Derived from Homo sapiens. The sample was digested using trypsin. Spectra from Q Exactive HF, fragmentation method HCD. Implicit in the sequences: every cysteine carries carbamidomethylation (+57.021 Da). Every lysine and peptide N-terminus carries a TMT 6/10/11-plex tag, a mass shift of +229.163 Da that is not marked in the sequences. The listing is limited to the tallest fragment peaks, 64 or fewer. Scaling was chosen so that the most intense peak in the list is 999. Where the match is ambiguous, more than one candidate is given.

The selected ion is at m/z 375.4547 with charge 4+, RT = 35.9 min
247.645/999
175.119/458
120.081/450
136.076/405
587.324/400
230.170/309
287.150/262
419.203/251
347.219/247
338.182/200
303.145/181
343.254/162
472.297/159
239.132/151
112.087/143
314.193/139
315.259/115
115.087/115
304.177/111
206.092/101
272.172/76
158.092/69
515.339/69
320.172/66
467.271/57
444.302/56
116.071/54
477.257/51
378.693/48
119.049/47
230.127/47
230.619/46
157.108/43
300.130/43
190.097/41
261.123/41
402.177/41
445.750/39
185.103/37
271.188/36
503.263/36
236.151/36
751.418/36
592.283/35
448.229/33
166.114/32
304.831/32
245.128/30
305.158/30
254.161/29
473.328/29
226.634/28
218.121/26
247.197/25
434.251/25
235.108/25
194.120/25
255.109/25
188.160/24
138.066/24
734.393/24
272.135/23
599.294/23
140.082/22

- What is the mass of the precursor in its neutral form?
  The expression (m/z − 1.00728) × 4 evaluates to 1497.790 Da.

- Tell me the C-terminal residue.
  It is arginine (R).

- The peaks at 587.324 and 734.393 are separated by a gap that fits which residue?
  Observed 147.069, residue mass 147.068, matched to phenylalanine (F).

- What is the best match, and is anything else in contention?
  LEDFRDYRR, probability 0.99

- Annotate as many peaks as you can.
  y3^2 = 247.65, y1 = 175.12, immonium F = 120.08, immonium Y = 136.08, b3 = 587.32, whole tag = 230.17, DFR internal = 419.20, b1 = 343.25, b2 = 472.30, y3-17^2 = 239.13, immonium R-17 = 112.09, y2-17 = 314.19, a1 = 315.26, FR internal = 304.18, y1-17 = 158.09, YR internal = 320.17, a2 = 444.30, y3-17 = 477.26, y1-18 = 157.11, b5^2 = 445.75, b6^2 = 503.26, y4-17 = 592.28, y6-17^2 = 448.23, y2^2 = 166.11, y6^3 = 304.83, y4^2 = 305.16, b4 = 734.39, RD internal = 272.14

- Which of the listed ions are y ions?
  y1, y2, y3, y4 and y6.

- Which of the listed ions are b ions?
  b1, b2, b3, b4, b5 and b6.

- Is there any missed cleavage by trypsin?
  The missed-cleavage count is 2, with no cut after R5 and R8.